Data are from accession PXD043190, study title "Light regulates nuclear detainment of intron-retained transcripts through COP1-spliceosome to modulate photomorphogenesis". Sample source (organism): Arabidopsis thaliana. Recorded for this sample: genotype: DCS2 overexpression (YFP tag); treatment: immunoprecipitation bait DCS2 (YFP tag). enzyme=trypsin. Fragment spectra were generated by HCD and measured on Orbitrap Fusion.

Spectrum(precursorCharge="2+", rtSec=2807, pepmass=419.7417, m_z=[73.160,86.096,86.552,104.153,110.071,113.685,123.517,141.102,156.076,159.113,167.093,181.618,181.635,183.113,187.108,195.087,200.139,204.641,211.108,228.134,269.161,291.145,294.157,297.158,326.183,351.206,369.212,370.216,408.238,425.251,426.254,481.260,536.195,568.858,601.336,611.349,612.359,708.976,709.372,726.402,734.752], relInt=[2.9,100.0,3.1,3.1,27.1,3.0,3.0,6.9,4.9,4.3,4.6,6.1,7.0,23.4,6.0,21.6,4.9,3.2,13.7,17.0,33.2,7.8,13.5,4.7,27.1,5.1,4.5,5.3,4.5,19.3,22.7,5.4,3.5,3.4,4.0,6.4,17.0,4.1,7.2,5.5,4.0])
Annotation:
y2: 269.161
y3: 326.183
y4: 425.251
y6: 611.349
b2: 228.134
b2-NH3: 211.108
b3-H2O: 297.158
a2: 200.139
int SV-CO: 159.113
int GH-CO: 167.093
int SV: 187.108
int GH: 195.087
int VGH: 294.157
imm L/I: 86.096
imm H: 110.071
Proposed peptide: LNSVVGHL 0.90; LNSVVGHI 0.05
The sequence fits with Ile and with Leu.
Error: -2.4 ppm; Share of listed intensity explained: 64%; Backbone bonds with an ion: 4 of 7; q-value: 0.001; Stretches of unproven order: L1-N2, S3-V4, H7-L8